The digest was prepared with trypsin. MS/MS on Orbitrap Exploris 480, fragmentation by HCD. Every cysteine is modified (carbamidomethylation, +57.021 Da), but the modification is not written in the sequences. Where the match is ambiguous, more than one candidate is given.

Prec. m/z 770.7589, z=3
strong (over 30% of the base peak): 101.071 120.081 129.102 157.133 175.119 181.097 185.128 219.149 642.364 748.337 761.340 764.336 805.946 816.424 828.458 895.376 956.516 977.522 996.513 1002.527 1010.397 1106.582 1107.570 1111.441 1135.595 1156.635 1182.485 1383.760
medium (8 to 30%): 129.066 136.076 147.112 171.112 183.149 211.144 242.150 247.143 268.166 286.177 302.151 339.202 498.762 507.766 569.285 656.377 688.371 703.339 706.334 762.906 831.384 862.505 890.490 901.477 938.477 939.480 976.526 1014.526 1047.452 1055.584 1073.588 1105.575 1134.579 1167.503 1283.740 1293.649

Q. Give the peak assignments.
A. 147.112 y1+ +K | 656.377 y6+ | 956.516 y9+ +QTA | 1055.584 y10+ +V | 1156.635 y11+ +T | 1383.760 y14+ +GGI | 805.946 y17++ +AGV | 977.522 y20++ +TEL | 185.128 b2+ +AL | 286.177 b3+ +T | 129.102 y1-H2O+ | 939.480 y9-NH3+ | 268.166 b3-H2O+ | 339.202 b4-H2O+ | 1073.588 b23-H2O++ | 157.133 a2+ | 242.150 int. LAG | 101.071 imm Q

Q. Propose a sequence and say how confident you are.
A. ALTATELAGVGGITVQTASTHLAK
Match confidence: 99%
Apparently also in the isolation window: IPSAVGYQPTLATDM[Oxidation]GQMQER, charge 3, m/z 770.37; its peaks: 175.119 y1+ | 211.144 b2+ | 688.371 b7+ | 748.337 y6+ | 816.424 b8+ | 895.376 y7+ | 1010.397 y8+ | 1014.526 b10+ | 1182.485 y10+